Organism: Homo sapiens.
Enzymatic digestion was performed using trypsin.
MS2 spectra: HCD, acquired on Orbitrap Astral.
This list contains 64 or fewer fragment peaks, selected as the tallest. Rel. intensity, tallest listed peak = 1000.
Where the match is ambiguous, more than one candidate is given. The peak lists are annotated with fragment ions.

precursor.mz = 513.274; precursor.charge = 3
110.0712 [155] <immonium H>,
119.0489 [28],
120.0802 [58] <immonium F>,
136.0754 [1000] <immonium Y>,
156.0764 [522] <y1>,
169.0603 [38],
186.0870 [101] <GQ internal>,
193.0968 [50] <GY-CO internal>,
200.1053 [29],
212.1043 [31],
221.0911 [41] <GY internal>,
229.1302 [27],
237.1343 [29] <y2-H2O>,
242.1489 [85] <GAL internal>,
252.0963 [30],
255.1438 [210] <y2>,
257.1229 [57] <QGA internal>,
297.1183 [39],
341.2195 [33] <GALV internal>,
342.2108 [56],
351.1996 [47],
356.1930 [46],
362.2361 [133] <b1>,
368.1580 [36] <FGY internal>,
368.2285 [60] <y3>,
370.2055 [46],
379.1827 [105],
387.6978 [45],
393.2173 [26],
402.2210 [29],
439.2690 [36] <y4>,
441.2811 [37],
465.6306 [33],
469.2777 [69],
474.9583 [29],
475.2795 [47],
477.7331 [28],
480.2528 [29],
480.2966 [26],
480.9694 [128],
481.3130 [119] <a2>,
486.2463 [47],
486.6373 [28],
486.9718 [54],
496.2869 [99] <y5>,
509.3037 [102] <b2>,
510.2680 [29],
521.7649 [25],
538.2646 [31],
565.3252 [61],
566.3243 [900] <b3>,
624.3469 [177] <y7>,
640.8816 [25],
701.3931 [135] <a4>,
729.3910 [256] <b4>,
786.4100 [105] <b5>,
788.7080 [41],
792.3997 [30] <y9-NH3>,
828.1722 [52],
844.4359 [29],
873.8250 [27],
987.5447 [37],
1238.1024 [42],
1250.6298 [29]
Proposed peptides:
1. (tmtpro)-GFGYGQGAGALVH [0.99]
Monoisotopic mass: 1536.8010 Da
Protein match: Cysteine and glycine-rich protein 2 (CSRP2, Q16527)
Position in protein: 179-191
Observed mass: 1536.800 Da